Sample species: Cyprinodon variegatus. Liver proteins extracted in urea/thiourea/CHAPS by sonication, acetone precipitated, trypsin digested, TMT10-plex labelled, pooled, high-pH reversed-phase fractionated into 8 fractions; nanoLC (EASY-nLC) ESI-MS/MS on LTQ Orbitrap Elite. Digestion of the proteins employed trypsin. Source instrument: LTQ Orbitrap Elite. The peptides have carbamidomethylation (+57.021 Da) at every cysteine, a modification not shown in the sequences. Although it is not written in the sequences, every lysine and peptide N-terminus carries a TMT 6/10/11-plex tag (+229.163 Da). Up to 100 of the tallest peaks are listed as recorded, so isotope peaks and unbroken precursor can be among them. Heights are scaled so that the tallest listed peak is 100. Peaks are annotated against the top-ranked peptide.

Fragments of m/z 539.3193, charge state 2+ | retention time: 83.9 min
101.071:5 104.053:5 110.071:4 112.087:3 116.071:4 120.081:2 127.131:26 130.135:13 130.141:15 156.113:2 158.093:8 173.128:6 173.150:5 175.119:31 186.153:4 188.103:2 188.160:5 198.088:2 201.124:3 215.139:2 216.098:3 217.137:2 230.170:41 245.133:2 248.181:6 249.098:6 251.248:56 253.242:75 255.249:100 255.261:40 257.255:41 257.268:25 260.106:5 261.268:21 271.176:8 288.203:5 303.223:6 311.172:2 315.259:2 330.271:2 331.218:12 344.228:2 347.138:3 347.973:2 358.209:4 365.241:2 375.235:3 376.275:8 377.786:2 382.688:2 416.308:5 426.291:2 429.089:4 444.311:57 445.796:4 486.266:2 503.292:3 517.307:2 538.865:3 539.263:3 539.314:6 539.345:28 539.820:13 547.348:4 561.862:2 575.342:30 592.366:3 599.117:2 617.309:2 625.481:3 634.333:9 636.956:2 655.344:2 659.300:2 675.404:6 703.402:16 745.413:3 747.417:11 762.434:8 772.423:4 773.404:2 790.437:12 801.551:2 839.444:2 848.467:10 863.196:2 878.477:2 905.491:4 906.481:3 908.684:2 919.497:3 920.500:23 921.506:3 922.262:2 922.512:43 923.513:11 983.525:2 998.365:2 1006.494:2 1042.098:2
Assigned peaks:
y1 +R 175.119
y2 +I 288.203
y3 +S 375.235
y4 +Q 503.292
y5 +M 634.333
y6 +L 747.417
b1 +T 331.218
b3 +LM 575.342
b4 +Q 703.402
b5 +S 790.437
y1-NH3 158.093
y2-NH3 271.176
y3-NH3 358.209
y4-NH3 486.266
y5-NH3 617.309
b2-H2O 426.291
b5-H2O 772.423
b5-NH3 773.404
a1 303.223
a2 416.308
a3 547.348
a4 675.404
a5 762.434
p^2+ 539.314
int(MQS) 347.138
immonium Q 101.071
immonium M 104.053
immonium R-NH3 112.087
intact tag 230.170
reporter ion 127.131
reporter ion 130.135
reporter ion 130.141
Top hit: TLMQSIR
Match probability: 99%
Runners-up: none in contention
Modified residues: only the fixed ones
Molecular formula: C43[13C]4H85N12[15N]O13S
Mass error: +2.4 ppm
Explained intensity: 31%
Protein match: UDP-glucuronosyltransferase 2C1-like (A0A3Q2CVJ1)
Position in protein: 155-161
Species: Cyprinodon variegatus
Precursor neutral mass: 1076.624 Da